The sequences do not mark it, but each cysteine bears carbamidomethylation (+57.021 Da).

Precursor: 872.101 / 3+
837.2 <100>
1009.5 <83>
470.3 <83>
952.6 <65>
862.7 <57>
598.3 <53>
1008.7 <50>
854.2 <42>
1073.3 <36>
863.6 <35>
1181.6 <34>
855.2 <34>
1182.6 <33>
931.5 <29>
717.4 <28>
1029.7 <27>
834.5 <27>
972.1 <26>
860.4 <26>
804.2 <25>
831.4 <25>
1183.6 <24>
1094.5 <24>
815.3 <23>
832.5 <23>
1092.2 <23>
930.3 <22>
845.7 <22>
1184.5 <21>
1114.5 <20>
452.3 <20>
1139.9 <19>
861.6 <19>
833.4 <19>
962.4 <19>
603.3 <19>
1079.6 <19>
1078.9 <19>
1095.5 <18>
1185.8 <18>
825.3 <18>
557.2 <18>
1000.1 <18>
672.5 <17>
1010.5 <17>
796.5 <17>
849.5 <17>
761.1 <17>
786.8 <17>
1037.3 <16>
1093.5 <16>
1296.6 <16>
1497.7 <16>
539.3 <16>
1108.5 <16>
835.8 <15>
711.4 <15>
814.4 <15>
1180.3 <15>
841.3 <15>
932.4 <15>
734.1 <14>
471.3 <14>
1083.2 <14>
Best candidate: SLSVAVDGPEEVIEAEDYLQPTPR (prob. 0.90)
Modifications: none
Theoretical neutral mass: 2613.2810 Da
Intensity explained: 32%
Bonds covered: 8 of 23
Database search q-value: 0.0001
Order not shown by the fragments: S1-V4, G8-I13, E14-Y18, P21-R24
Peak assignments: 1009.5 = b(19) 2+; 470.3 = y(4); 952.6 = b(18) 2+; 598.3 = y(5); 1073.3 = b(20) 2+; 1029.7 = y(18) 2+; 972.1 = y(17) 2+; 1114.5 = y(20) 2+; 452.3 = y(4)-H2O; 1078.9 = y(19) 2+; 557.2 = b(6); 1000.1 = b(19)-H2O 2+; 672.5 = b(7); 1296.6 = b(13); 539.3 = b(6)-H2O; 711.4 = y(6); 471.3 = y(4) 13C

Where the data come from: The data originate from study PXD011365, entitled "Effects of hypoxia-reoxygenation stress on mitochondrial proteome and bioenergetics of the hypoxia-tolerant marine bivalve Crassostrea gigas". The sample was taken from Magallana gigas. Sample conditions: material: gill mitochondria; extract: phosphoprotein-enriched mitochondrial proteins. Proteins were cut into peptides with trypsin. Expect fragment mass errors of up to 0.5 m/z.